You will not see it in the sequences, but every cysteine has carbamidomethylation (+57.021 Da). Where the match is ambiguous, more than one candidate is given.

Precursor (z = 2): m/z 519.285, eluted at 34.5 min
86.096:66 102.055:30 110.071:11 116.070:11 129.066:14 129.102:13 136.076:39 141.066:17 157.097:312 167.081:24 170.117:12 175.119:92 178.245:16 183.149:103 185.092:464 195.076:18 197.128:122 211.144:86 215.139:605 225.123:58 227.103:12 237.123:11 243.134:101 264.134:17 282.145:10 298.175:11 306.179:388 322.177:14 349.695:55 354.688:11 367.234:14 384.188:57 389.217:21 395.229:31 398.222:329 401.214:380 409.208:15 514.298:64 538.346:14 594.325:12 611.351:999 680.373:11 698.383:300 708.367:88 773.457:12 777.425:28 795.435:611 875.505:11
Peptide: ELPSPLPER
Confidence: firm
Intensity explained: 92%
Bonds covered: 6 of 8
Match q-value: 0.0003
Order taken from the database: E1-L2, P7-E8
Peak annotations: L/I immonium (86.096) | a1 (102.055) | int(PS-CO) (157.097) | int(PS-H2O) (167.081) | y1 (175.119) | int(LP-CO) (183.149) | int(PS) (185.092) | int(LP) (211.144) | a2 (215.139) | b2-H2O (225.123) | int(PE) (227.103) | b2 (243.134) | int(PSP-H2O) (264.134) | int(PSP) (282.145) | int(LPS) (298.175) | y5^2+ (306.179) | b3-H2O (322.177) | y6^2+ (349.695) | y3-NH3 (384.188) | y7-H2O^2+ (389.217) | int(LPSP) (395.229) | y7^2+ (398.222) | y3 (401.214) | b4-H2O (409.208) | y4 (514.298) | y5-NH3 (594.325) | y5 (611.351) | y6-H2O (680.373) | y6 (698.383) | y7-H2O (777.425) | y7 (795.435)

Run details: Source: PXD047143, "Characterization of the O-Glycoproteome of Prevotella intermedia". The sample was taken from Prevotella intermedia ATCC 25611 = DSM 20706. Sample details: strain: ATCC 25611. Protein digestion was performed with trypsin. The data come from Orbitrap Fusion Lumos.